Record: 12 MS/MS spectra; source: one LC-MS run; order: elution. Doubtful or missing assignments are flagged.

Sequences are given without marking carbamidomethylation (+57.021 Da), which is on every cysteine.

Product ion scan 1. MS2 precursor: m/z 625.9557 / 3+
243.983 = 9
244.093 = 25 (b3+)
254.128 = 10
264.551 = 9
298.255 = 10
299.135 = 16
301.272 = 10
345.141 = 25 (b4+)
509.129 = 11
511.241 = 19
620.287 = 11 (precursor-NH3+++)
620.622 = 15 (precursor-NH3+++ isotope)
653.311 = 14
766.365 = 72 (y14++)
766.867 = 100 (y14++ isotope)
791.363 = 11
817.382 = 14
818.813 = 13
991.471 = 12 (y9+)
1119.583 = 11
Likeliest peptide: GDATPEGEKATEKENGDK (probable, 90%)

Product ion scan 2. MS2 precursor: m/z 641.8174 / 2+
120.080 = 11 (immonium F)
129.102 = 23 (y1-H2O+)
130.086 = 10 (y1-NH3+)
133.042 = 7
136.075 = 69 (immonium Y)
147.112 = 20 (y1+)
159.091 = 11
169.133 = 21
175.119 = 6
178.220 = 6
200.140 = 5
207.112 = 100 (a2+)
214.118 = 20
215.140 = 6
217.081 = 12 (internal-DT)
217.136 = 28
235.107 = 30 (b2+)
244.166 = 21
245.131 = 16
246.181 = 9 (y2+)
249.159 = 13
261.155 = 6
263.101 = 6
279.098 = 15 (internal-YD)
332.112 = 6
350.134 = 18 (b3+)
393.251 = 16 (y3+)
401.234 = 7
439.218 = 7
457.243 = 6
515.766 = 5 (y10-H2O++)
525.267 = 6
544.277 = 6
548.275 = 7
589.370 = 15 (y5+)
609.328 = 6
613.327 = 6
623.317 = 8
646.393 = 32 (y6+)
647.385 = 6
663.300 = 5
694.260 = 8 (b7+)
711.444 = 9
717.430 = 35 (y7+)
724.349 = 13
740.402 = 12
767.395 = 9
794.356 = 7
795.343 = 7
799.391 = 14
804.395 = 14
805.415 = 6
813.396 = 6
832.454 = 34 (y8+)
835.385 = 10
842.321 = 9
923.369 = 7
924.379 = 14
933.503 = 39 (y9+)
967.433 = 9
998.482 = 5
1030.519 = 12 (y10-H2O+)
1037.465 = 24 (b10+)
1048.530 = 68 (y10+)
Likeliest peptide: AYDTDAGPVFVK (confident, 99%)
Apparently also in the isolation window: WNGHTDMIDQDGLYEK, charge 3, m/z 641.28; its peaks: 439.218 = y3+, 609.328 = y5+, 724.349 = y6+, 842.321 = b7+, 967.433 = y8+

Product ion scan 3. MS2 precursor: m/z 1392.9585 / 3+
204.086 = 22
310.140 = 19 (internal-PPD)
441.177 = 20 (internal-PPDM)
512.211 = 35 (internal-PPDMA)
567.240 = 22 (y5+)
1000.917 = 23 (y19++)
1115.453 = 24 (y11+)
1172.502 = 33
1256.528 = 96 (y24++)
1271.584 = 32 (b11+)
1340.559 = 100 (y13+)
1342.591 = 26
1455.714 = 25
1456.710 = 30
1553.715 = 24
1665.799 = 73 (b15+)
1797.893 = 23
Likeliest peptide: IPNKPEFEDSNPSPLPPDMAPGQSYQPQSESASSSSMDK (possible, 60%)

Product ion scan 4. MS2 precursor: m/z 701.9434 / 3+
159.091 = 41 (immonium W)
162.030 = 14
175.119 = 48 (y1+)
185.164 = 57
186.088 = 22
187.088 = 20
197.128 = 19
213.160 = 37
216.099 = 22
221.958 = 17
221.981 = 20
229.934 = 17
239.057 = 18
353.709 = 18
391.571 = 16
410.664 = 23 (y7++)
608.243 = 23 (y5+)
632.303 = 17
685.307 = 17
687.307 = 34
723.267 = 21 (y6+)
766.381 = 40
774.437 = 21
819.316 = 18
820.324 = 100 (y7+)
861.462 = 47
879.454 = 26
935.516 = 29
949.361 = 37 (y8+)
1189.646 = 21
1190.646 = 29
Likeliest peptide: CSCYEGWVLEPDGESCR (probable, 90%)

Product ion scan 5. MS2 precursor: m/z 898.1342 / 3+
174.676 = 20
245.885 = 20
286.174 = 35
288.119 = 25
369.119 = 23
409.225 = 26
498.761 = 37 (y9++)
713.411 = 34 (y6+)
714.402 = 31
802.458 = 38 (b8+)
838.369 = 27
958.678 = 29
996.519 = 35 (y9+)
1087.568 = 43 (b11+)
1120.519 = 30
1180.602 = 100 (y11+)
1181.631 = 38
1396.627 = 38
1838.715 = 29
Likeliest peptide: LANGLHPVPMGPSGALPSPDAPCLPVK (possible, 60%)

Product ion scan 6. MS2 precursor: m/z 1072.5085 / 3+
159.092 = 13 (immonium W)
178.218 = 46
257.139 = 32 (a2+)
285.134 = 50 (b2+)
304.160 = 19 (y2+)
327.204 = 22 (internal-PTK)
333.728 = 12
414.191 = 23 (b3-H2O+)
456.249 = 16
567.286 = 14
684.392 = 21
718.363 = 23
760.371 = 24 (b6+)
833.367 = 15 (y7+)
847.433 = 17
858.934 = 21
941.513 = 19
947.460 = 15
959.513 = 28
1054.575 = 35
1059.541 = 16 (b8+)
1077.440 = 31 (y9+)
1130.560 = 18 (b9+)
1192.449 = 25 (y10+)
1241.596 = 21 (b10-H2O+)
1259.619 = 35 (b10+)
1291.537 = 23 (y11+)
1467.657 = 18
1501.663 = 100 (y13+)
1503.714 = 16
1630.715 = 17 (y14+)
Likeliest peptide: HFFLSQWIAEPTKEPIVDEDDDVAEER (probable, 90%)

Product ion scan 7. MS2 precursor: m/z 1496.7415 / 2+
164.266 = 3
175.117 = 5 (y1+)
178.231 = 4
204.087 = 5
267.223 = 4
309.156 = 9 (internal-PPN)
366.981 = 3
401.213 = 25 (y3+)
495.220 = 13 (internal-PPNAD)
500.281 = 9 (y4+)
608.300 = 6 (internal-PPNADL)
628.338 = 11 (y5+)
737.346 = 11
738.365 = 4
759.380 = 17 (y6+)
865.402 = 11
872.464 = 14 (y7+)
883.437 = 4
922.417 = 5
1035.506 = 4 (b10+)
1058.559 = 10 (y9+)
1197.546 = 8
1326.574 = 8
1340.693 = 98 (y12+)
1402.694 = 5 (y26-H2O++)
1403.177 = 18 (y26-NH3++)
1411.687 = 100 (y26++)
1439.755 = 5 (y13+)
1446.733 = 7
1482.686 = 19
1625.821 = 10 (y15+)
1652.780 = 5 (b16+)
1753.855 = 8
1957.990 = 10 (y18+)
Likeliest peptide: VAPPNADLEQGFQEGVPNASVIMQVPER (probable, 90%)

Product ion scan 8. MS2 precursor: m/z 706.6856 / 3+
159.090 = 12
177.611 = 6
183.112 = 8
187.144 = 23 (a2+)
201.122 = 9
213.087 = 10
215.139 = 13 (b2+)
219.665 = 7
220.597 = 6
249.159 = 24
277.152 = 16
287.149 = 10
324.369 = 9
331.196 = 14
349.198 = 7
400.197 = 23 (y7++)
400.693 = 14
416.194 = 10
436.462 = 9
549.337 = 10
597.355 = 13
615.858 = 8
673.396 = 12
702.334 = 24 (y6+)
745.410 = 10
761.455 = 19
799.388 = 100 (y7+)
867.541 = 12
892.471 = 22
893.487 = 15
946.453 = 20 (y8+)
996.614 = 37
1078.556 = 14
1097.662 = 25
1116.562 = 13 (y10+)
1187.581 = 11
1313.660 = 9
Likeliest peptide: TLMSAEANLAGLFPPNGMQR (probable, 90%)
Apparently also in the isolation window: QWTPLIILANSR, charge 2, m/z 706.41; its peaks: 416.194 = b3+, 673.396 = y6+, 996.614 = y9+, 1097.662 = y10+

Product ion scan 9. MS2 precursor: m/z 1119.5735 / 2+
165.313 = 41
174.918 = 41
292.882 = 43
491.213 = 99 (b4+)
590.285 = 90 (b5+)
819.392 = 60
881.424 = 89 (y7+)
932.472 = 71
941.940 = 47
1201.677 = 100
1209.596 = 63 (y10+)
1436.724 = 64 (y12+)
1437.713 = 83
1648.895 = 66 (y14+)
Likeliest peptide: DLFDVVIVQAEKPNFFNDK (probable, 90%)

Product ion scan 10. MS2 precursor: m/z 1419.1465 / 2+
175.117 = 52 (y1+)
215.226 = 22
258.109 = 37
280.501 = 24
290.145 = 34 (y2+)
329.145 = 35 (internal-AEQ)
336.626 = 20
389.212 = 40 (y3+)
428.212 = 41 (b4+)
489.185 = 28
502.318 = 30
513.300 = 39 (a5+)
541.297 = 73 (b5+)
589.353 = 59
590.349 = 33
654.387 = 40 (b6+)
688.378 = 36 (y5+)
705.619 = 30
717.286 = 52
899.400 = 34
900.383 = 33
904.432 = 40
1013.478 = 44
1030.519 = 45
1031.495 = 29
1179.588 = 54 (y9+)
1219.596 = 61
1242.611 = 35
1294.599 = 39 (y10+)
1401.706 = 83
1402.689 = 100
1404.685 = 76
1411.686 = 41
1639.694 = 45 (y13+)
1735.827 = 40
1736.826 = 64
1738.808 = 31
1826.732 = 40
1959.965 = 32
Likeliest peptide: VAEQLINPFGEDDDDFETNWIVDR (probable, 90%)

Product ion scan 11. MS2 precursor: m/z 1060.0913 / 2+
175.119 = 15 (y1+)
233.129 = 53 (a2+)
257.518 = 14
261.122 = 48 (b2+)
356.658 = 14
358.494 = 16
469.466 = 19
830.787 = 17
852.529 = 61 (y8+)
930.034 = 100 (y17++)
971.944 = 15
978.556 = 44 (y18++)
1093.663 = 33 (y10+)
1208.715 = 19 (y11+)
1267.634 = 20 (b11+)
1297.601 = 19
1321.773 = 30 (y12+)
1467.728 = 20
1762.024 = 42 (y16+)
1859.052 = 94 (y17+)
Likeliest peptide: YPPPTELLDLQPLPVSALR (probable, 90%)

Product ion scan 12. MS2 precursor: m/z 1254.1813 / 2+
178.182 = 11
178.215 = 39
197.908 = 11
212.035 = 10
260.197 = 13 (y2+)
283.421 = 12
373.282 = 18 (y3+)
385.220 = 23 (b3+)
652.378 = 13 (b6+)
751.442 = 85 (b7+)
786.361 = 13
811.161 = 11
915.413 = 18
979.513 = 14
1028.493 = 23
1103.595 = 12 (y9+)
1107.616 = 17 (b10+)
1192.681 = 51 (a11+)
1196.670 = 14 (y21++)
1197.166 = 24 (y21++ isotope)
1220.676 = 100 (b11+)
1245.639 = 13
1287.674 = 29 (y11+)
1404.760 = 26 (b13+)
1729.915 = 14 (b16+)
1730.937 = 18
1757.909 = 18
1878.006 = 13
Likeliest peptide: DRIPGIVPMQIPSPEVFEELIK (probable, 90%)

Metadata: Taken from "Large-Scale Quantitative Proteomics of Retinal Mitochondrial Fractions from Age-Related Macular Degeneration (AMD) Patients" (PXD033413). The sample material stems from Homo sapiens. Recorded for this sample: material: retinal pigment epithelium, organelle-enriched fraction; clinical group: early AMD (Minnesota Grading System stage 2). Enzymatic digestion was performed using trypsin. Mass spectrometer used: Orbitrap Fusion Lumos.